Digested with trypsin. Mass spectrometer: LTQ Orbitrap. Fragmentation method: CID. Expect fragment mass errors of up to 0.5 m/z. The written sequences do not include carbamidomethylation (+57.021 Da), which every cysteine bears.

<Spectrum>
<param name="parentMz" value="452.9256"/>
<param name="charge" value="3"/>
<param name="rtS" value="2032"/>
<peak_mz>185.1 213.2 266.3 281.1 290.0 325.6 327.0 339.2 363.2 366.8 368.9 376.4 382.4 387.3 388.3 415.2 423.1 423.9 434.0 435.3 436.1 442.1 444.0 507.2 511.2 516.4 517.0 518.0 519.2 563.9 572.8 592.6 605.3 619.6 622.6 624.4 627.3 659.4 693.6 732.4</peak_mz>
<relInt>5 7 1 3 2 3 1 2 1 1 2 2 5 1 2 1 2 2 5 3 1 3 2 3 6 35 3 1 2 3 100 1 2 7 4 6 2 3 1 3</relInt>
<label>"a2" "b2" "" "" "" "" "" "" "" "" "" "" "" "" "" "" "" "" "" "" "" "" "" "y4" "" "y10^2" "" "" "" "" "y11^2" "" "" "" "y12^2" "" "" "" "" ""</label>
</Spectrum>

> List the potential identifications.
- LVLPGAIDAHTHL (0.99)

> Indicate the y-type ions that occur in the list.
y4, y10, y11 and y12.

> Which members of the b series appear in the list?
b2.

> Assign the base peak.
m/z 572.8 is due to y11^2, that is, the last 11 residues (LPGAIDAHTHL), charge 2+.